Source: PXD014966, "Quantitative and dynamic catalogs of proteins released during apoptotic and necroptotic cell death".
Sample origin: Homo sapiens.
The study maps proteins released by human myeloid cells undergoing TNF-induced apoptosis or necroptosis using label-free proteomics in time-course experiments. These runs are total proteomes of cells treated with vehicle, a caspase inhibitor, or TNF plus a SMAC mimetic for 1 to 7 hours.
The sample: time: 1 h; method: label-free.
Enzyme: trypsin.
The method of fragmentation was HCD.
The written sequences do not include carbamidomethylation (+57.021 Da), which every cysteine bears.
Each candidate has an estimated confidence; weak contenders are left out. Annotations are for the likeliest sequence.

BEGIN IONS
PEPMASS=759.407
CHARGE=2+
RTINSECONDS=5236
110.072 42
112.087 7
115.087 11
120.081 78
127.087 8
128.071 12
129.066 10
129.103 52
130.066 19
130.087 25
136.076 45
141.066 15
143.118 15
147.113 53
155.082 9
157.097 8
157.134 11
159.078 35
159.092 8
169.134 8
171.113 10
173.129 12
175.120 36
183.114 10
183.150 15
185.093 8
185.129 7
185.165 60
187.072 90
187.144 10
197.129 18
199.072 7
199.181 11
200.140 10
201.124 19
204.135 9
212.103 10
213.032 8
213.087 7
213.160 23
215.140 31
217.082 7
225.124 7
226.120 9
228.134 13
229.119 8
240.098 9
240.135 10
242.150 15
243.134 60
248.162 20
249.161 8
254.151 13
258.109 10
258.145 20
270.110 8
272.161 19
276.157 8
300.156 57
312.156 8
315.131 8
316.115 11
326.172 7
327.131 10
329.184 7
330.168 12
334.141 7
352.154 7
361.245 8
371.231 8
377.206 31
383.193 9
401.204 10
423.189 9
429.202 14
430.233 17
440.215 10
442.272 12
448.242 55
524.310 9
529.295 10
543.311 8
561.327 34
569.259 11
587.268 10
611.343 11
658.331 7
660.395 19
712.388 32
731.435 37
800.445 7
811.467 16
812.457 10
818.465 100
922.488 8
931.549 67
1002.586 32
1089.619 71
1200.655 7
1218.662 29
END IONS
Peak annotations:
mz,ion
147.113,y(1) +K
276.157,y(2) +E
377.206,y(3) +T
448.242,y(4) +A
561.327,y(5) +I
660.395,y(6) +V
731.435,y(7) +A
818.465,y(8) +S
931.549,y(9) +L
1002.586,y(10) +A
1089.619,y(11) +S
1218.662,y(12) +E
187.072,b(2) +GE
300.156,b(3) +L
429.202,b(4) +E
587.268,b(6) +SA
129.103,y(1)-H2O
130.087,y(1)-NH3
258.145,y(2)-H2O
430.233,y(4)-H2O
543.311,y(5)-H2O
1200.655,y(12)-H2O
569.259,b(6)-H2O
159.078,a(2)
272.161,a(3)
401.204,a(4)
143.118,internal-AV-CO
157.134,internal-AL-CO
171.113,internal-AV
173.129,internal-LS-CO
183.114,internal-LS-H2O
185.129,internal-AL
185.165,internal-VI-CO
199.072,internal-ES-H2O
201.124,internal-LS
213.160,internal-VI
215.140,internal-EL-CO
217.082,internal-ES
225.124,internal-EL-H2O
243.134,internal-EL
312.156,internal-LES-H2O
330.168,internal-LES
371.231,internal-LSAV
Possible identities: {"GELESALSAVIATEK": "99%"}
Share of listed intensity explained: 62%; Cleavages seen: 13 of 14; Measured neutral mass: 1516.799 Da; Residues the ladder does not order: G1-E2